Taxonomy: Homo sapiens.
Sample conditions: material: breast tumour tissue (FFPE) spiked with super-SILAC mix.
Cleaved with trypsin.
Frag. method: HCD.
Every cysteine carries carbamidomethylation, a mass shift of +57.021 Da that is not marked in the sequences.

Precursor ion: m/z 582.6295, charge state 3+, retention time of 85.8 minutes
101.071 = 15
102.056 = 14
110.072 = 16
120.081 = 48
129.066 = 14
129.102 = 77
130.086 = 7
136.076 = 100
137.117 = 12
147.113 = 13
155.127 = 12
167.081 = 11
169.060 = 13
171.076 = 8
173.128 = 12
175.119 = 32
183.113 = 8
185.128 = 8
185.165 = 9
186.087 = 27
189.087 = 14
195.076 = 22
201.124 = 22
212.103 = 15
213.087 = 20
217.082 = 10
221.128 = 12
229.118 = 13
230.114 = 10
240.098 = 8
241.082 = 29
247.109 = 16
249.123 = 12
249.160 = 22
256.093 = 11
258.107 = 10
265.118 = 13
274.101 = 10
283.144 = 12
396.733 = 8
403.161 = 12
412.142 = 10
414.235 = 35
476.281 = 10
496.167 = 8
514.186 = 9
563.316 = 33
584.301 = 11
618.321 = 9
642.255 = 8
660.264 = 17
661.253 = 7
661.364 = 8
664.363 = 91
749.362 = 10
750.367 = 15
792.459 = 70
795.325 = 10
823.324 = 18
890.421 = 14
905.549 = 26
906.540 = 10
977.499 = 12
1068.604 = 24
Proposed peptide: QEGDTFYIKTSTTVR
Probability: 99%
Mass error: +2.0 ppm | Cleavages seen: 8 of 14
Identified fragments: 101.071 is a1 | 102.056 is immonium E | 120.081 is immonium F | 136.076 is immonium Y | 171.076 is internal TS-H2O | 173.128 is internal TV-CO | 175.119 is y1 | 183.113 is internal TV-H2O | 189.087 is internal TS | 201.124 is internal TV | 217.082 is internal DT | 221.128 is internal TF-CO | 230.114 is a2 | 240.098 is b2-H2O | 241.082 is b2-NH3 | 249.123 is internal TF | 256.093 is internal GDT-H2O | 258.107 is b2 | 274.101 is internal GDT | 396.733 is y7^2 | 412.142 is b4-H2O | 476.281 is y4 | 563.316 is y5 | 660.264 is b6-H2O | 661.253 is b6-NH3 | 664.363 is y6 | 792.459 is y7 | 823.324 is b7-H2O | 905.549 is y8 | 1068.604 is y9